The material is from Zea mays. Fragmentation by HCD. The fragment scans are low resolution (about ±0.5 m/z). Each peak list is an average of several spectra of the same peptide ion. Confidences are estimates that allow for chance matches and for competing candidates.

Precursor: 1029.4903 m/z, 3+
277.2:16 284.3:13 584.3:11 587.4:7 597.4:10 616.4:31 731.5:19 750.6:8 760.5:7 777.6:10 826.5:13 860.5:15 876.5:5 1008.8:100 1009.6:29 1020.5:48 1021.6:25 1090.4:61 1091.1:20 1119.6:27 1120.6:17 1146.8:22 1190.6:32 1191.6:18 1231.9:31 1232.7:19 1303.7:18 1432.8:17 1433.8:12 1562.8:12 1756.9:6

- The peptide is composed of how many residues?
  It has 26 residues.

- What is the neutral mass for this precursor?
  The m/z less the proton mass (1.00728), all multiplied by 3, is 3085.449 Da.

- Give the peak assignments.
  616.4 y5 | 731.5 y6 | 860.5 y7 | 1020.5 y8 | 1119.6 y9 | 1190.6 y10 | 1303.7 y11 | 1432.8 y12 | 1008.8 y17(2+) | 1090.4 y18(2+) | 1146.8 y19(2+) | 1231.9 y21(2+) | 277.2 b2 | 777.6 b7-H2O | 597.4 a5 | 1021.6 y8 13C | 1120.6 y9 13C | 1191.6 y10 13C | 1433.8 y12 13C

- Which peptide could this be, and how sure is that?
  LYSNFGLLYPYGHEELAVC[+57.0215]EDVDQVR (confident, 99%)